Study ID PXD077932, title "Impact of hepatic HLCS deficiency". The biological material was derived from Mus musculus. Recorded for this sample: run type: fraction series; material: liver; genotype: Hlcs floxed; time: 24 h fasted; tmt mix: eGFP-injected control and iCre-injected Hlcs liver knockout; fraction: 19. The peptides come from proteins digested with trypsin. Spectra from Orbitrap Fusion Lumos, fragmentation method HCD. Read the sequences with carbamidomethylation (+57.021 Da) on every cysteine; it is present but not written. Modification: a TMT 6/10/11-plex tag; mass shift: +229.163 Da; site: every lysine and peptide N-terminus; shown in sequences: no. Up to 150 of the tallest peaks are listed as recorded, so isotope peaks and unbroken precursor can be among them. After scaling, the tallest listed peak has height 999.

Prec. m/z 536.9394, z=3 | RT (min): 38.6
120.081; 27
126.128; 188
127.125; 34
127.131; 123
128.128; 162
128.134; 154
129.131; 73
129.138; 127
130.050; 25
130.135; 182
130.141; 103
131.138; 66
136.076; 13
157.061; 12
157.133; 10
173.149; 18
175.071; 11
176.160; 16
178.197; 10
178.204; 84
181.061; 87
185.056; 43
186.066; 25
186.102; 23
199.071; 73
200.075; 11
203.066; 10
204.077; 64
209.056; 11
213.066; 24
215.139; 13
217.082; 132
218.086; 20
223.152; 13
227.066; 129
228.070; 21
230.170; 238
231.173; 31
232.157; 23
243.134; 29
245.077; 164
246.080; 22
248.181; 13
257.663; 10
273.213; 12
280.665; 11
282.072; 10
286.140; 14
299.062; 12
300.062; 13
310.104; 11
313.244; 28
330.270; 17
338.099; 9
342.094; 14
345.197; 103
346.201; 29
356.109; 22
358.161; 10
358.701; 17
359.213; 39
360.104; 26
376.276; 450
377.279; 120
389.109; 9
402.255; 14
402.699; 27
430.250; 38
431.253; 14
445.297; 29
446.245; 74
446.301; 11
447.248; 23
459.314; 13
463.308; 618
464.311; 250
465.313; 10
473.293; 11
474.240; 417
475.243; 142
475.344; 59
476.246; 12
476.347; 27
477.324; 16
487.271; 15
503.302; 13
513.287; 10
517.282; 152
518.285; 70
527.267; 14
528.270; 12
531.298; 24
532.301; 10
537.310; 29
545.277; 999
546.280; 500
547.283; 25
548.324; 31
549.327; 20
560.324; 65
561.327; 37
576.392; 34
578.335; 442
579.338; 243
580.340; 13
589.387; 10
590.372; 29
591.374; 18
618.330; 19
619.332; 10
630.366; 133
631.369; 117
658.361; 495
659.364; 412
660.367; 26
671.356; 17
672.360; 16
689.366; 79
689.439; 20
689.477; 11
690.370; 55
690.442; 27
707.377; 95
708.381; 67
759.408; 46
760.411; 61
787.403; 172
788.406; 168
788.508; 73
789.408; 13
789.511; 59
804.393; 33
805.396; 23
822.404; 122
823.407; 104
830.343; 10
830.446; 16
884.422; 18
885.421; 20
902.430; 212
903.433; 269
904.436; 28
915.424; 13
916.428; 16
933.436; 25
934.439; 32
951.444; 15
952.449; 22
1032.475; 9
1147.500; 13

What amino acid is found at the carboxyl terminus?
That is lysine (K).

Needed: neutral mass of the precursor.
The m/z less the proton mass (1.00728), all multiplied by 3, is 1607.796 Da.

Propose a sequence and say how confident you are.
* DEALEDEDSK (0.99)

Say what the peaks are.
* 376.28 = y1 +K
* 463.31 = y2 +S
* 232.16 = y2++
* 578.34 = y3 +D
* 707.38 = y4 +E
* 822.40 = y5 +D
* 951.44 = y6 +E
* 345.20 = b1 +D
* 474.24 = b2 +E
* 545.28 = b3 +A
* 658.36 = b4 +L
* 787.40 = b5 +E
* 902.43 = b6 +D
* 445.30 = y2-H2O
* 223.15 = y2-H2O++
* 560.32 = y3-H2O
* 280.67 = y3-H2O++
* 689.37 = y4-H2O
* 804.39 = y5-H2O
* 402.70 = y5-H2O++
* 933.44 = y6-H2O
* 527.27 = b3-H2O
* 884.42 = b6-H2O
* 446.25 = a2
* 517.28 = a3
* 630.37 = a4
* 759.41 = a5
* 175.07 = internal-DS-CO
* 185.06 = internal-DS-H2O
* 203.07 = internal-DS
* 215.14 = internal-LE-CO
* 217.08 = internal-ED-CO
* 227.07 = internal-ED-H2O
* 243.13 = internal-LE
* 245.08 = internal-ED
* 342.09 = internal-DED-H2O
* 358.16 = internal-LED
* 360.10 = internal-DED
* 230.17 = whole tag
* 126.13 = reporter ion
* 127.13 = reporter ion
* 127.13 = reporter ion
* 128.13 = reporter ion
* 128.13 = reporter ion
* 129.13 = reporter ion
* 129.14 = reporter ion
* 130.14 = reporter ion
* 130.14 = reporter ion
* 131.14 = reporter ion
* 218.09 = internal-ED-CO isotope
* 228.07 = internal-ED-H2O isotope
* 231.17 = whole tag isotope
* 246.08 = internal-ED isotope
* 346.20 = b1 isotope
* 377.28 = y1 isotope
* 446.30 = y2-H2O isotope
* 447.25 = a2 isotope
* 464.31 = y2 isotope
* 465.31 = y2 2nd isotope
* 475.24 = b2 isotope
* 476.25 = b2 2nd isotope
* 518.29 = a3 isotope
* 546.28 = b3 isotope
* 547.28 = b3 2nd isotope
* 561.33 = y3-H2O isotope
* 579.34 = y3 isotope
* 580.34 = y3 2nd isotope
* 659.36 = b4 isotope
* 660.37 = b4 2nd isotope
* 690.37 = y4-H2O isotope
* 708.38 = y4 isotope
* 788.41 = b5 isotope
* 789.41 = b5 2nd isotope
* 805.40 = y5-H2O isotope
* 823.41 = y5 isotope

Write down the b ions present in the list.
b1, b2, b3, b4, b5 and b6.

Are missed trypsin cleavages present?
There are none.

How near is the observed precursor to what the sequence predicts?
The error is +2.0 ppm, given a calculated m/z of 536.9383.